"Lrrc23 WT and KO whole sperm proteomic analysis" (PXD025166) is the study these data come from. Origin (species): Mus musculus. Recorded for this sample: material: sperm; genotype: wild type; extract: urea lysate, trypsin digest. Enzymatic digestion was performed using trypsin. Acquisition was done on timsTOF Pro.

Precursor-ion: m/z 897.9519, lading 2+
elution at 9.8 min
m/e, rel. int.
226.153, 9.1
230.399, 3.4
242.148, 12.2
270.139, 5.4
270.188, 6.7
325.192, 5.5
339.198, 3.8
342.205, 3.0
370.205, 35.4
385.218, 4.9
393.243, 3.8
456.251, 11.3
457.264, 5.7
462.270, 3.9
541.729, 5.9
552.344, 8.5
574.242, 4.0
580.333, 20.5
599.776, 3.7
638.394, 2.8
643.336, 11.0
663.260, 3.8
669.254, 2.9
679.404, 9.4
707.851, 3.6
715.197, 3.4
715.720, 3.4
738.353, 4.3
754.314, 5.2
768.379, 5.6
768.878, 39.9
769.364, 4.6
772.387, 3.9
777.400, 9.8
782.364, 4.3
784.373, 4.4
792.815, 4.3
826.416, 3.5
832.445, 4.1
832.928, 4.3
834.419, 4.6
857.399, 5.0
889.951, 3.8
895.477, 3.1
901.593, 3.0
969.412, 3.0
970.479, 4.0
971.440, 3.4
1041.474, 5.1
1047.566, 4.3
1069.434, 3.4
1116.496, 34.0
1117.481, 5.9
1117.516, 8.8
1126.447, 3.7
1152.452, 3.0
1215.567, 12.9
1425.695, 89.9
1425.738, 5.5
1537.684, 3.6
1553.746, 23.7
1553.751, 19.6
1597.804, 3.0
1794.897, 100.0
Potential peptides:
1) (cam)-ALQPIVSEEEWAHTK [0.75]
Neutral mass: 1793.889 Da
Peak assignments: b2 242.148; int. LQP 339.198; a3 342.205; b3 370.205; y3 385.218; y4 456.251; a5 552.344; b5 580.333; y10-NH3++ 599.776; b6 679.404; y13-H2O++ 768.379; y13-NH3++ 768.878; b8 895.477; y9 1116.496; y10 1215.567; y12 1425.695; y13 1553.751; parent 1794.897